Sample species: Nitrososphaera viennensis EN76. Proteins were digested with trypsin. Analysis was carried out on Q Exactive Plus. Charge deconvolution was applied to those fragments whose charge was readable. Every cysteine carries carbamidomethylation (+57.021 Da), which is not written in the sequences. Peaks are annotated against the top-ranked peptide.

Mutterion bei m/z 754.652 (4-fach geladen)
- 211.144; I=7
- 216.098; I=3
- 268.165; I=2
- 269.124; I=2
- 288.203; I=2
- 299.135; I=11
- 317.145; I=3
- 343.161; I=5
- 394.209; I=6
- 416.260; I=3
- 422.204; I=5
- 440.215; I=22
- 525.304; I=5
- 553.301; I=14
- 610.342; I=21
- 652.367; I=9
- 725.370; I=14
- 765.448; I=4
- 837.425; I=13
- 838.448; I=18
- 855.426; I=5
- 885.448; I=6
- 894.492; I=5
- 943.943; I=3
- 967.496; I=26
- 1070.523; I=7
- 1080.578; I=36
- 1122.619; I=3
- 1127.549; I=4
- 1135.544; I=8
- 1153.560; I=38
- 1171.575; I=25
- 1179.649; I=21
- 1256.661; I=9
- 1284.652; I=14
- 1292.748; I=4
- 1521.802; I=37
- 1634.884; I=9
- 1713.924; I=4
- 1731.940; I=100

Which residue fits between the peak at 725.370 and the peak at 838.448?
Delta = 113.078; match: leucine or isoleucine (L/I) (residue mass 113.084).

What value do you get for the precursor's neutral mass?
Mass (neutral) 3014.579 Da, computed as (m/z − 1.00728) × 4.

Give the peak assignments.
{"1731.94": "y(16)", "1153.56": "b(12)-18", "1521.80": "y(14)", "1080.58": "y(9)", "967.50": "y(8)", "1171.58": "b(12)", "440.22": "PLGGD internal", "1179.65": "y(10)", "610.34": "y(5)", "838.45": "y(7)", "725.37": "y(6)", "1284.65": "b(13)", "553.30": "PLGGDI internal", "299.14": "b(4)-18", "1634.88": "y(15)", "1256.66": "a(13)", "1070.52": "b(11)", "211.14": "IP internal", "885.45": "b(9)", "343.16": "GSTP internal", "1713.92": "y(16)-18", "416.26": "y(3)", "216.10": "b(3)", "317.15": "b(4)", "288.20": "y(2)", "268.17": "PLG internal"}

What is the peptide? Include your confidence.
{"AGSTPTRVDGQTIPLGGDIVLELDGHQIR": 0.99}

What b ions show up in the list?
b3, b4, b9, b11, b12 and b13.

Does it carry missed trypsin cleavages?
Number missed: 1, directly after R7.

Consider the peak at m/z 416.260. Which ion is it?
Assignment for m/z 416.260: y(3), i.e. the last 3 residues (QIR), charge 1+.

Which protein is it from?
Putative 2-alkenal reductase (NVIE_011300, A0A060HP70), residues 332 to 360.